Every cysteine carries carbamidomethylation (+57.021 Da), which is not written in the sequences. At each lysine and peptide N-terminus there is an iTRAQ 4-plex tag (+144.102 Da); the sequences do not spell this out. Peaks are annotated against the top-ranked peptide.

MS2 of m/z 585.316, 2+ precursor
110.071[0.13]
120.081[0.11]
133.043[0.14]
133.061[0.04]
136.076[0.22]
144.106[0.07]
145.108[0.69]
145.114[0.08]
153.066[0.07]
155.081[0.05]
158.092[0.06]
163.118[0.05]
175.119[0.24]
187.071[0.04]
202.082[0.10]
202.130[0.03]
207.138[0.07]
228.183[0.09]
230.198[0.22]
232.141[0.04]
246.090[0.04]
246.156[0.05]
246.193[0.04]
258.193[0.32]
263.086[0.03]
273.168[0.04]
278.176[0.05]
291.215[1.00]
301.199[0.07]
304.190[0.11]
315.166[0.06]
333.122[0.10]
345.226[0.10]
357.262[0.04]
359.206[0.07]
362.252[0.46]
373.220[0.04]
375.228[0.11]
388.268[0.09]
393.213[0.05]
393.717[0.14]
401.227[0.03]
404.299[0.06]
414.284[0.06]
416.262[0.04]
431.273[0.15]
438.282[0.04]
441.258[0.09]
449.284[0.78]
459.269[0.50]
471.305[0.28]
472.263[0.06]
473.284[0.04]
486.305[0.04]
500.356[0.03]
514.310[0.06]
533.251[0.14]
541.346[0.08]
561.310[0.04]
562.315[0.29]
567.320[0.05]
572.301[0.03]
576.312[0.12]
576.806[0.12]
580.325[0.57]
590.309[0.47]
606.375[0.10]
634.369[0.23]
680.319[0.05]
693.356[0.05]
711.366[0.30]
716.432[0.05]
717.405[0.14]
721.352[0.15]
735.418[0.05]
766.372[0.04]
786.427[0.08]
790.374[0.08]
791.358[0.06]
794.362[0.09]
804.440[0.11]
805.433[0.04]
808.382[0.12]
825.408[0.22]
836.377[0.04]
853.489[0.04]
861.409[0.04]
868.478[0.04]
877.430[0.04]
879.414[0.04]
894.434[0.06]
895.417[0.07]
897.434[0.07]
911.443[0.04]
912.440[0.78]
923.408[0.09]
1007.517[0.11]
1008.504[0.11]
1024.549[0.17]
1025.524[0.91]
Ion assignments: y(1) 291.22, y(2) 362.25, y(3) 449.28, y(4) 580.33, y(5) 711.37, y(6) 825.41, y(7) 912.44, b(1) 258.19, b(2) 345.23, b(3) 459.27, b(4) 590.31, b(5) 721.35, b(6) 808.38, b(7) 879.41, y(4)-H2O 562.32, y(5)-H2O 693.36, y(7)-H2O 894.43, y(7)-NH3 895.42, b(3)-H2O 441.26, b(4)-H2O 572.30, b(6)-H2O 790.37, b(6)-NH3 791.36, b(7)-H2O 861.41, a(1) 230.20, a(3) 431.27, parent-H2O²⁺ 576.31, parent-NH3²⁺ 576.81, int SN 202.08, int NM 246.09, int MM 263.09, int SNM 333.12, tag ion 145.11
Proposed sequence: LSNMMSAK
P(correct): 0.99
Runners-up: -
Monoisotopic mass: 1168.6188 Da
Explained intensity: 57%
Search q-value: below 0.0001
Protein: Sphingosine-1-phosphate lyase 1 (Sgpl1, Q8R0X7)
Position in protein: 463-470
Species: Mus musculus
Neutral mass: 1168.617 Da

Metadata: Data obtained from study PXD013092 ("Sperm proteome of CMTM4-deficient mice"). Taxonomy: Mus musculus. Sample conditions: material: sperm; itraq mix: Cmtm4 knockout and wild type. Digestion enzyme: trypsin. For these measurements the instrument was Q Exactive.